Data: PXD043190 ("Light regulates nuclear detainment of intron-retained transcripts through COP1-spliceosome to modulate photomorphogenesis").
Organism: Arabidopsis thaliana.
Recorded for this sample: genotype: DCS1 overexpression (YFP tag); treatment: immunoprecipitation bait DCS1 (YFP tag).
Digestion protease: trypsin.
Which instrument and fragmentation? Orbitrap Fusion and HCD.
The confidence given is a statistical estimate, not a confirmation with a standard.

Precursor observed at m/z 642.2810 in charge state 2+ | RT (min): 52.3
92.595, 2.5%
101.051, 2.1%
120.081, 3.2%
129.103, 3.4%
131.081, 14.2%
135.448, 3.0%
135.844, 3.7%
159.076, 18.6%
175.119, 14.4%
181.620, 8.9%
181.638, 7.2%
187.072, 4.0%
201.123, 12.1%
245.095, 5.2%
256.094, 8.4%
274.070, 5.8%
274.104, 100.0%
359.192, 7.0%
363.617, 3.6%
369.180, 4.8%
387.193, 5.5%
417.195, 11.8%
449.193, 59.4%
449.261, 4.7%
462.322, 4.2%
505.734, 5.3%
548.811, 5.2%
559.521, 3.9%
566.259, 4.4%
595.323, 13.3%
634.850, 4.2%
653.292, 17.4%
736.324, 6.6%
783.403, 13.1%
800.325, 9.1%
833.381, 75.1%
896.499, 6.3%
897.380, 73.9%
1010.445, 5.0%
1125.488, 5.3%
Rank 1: SADLPM[Oxidation]SFEDR (0.99)
Theoretical neutral mass: 1282.5500 Da
Precursor mass error: -2.0 ppm
Bonds covered: 7 of 10
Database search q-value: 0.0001
Order not fixed by the main ion series: S1-A2, F8-D10
Annotated peaks: [(175.12, "y1 +R"), (566.26, "y4 +FED"), (653.29, "y5 +S"), (800.33, "y6 +M[Oxidation]"), (897.38, "y7 +P"), (449.19, "y7^2"), (505.73, "y8^2 +L"), (1125.49, "y9 +D"), (159.08, "b2 +SA"), (274.10, "b3 +D"), (387.19, "b4 +L"), (736.32, "y6-CH4SO"), (833.38, "y7-CH4SO"), (417.20, "y7-CH4SO^2"), (256.09, "b3-H2O"), (369.18, "b4-H2O"), (131.08, "a2"), (359.19, "a4"), (187.07, "int AD"), (245.10, "int PM[Oxidation]"), (120.08, "Imm-F")]